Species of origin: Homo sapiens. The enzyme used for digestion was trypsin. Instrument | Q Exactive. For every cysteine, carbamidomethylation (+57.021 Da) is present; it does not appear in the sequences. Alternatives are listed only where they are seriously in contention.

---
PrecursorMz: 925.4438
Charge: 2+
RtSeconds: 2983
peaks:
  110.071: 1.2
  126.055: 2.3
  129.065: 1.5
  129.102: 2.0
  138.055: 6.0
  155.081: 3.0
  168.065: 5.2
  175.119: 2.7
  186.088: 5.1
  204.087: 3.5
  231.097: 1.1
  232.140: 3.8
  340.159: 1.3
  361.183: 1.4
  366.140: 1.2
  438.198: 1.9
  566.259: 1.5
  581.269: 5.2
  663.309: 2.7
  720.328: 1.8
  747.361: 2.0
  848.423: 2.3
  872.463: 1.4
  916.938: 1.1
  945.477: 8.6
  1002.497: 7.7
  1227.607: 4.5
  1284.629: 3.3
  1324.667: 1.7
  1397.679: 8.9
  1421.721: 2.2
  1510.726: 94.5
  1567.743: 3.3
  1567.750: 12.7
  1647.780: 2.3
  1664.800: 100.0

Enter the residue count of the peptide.
A total of 19 residues.

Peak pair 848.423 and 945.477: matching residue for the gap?
Observed 97.054, residue mass 97.053, matched to proline (P).

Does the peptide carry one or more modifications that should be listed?
The answer is yes: oxidation on P5 and oxidation on P6.

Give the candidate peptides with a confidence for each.
GQPGP(ox)P(ox)GPQGPPGIGYEGR 90%

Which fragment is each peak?
- 155.081: int. PG
- 175.119: y1
- 186.088: b2
- 232.140: y2
- 340.159: b4
- 361.183: y3
- 438.198: int. PGP(ox)P(ox)G
- 566.259: b6
- 581.269: y5
- 720.328: b8
- 747.361: y15-17^2
- 848.423: y8
- 916.938: prec-17^2
- 945.477: y9
- 1002.497: y10
- 1227.607: y12
- 1284.629: y13
- 1397.679: y14
- 1510.726: y15
- 1567.750: y16
- 1647.780: y17-17
- 1664.800: y17

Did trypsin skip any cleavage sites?
None present.